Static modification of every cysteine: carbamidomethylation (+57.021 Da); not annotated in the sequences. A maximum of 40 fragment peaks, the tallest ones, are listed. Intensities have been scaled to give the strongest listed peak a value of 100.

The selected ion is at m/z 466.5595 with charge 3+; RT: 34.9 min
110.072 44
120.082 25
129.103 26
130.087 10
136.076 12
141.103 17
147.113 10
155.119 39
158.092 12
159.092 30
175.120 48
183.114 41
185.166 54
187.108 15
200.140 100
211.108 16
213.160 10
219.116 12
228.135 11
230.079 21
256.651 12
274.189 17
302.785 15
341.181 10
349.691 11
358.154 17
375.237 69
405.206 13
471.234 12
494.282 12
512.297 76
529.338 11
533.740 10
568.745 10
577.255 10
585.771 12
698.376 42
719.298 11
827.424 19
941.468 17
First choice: NLNDNEWHTVR
Conf.: 99%
Close rivals: none
PTMs: none
Calculated mass: 1396.6484 Da
Precursor mass error: +5.9 ppm
Explained intensity: 64%
Bonds covered: 8 of 10
Observed mass: 1396.657 Da
Peptide ends: one end was not made by the enzyme
Ions assigned: {"175.120": "y1+", "274.189": "y2+", "375.237": "y3+", "512.297": "y4+", "256.651": "y4++", "698.376": "y5+", "349.691": "y5++", "827.424": "y6+", "941.468": "y7+", "471.234": "y7++", "585.771": "y9++", "228.135": "b2+", "158.092": "y1-NH3+", "494.282": "y4-H2O+", "341.181": "y5-NH3++", "405.206": "y6-H2O++", "577.255": "y9-NH3++", "211.108": "b2-NH3+", "200.140": "a2+", "230.079": "ND internal", "110.072": "immonium H", "159.092": "immonium W"}

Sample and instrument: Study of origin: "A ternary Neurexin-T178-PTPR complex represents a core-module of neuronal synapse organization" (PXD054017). Species listed for the study: Mus musculus and Rattus norvegicus. Protein digestion was performed with trypsin. Frag. method: HCD.